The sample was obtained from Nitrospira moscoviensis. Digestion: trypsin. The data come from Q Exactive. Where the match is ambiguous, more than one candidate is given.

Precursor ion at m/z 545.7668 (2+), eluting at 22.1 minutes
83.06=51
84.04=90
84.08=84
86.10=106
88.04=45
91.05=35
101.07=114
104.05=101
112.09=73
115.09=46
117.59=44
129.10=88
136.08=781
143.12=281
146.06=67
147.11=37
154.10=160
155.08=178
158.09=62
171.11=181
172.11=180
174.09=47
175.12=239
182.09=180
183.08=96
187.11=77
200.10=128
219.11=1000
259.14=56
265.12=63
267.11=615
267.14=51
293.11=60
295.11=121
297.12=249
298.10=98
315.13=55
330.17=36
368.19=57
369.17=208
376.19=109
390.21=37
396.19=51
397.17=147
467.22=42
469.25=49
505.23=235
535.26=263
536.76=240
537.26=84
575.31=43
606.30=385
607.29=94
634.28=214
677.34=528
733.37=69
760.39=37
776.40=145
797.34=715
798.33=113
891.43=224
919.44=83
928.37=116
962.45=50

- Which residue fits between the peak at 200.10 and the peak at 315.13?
  Delta = 115.03; match: aspartate (D) (residue mass 115.03).

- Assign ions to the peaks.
  immonium Q-NH3 84.04, immonium D 88.04, a1 101.07, immonium M 104.05, immonium R-NH3 112.09, y1-NH3 158.09, a2 172.11, y1 175.12, b2-H2O 182.09, b2-NH3 183.08, b2 200.10, y2-NH3 259.14, b3-H2O 297.12, b3-NH3 298.10, b3 315.13, y3-NH3 330.17, b4-H2O 396.19, b4-NH3 397.17, b5-H2O 467.22, y5 535.26, parent-H2O^2 536.76, parent-NH3^2 537.26, y6 606.30, y7 677.34, y8 776.40, y9 891.43

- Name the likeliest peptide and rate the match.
  QADVAAGMATR, probability 0.99
Another precursor seems to contribute: YMYEESNR/2 at m/z 546.22, with b2 295.11, y3 376.19, y4 505.23, y5 634.28, y6 797.34, y7 928.37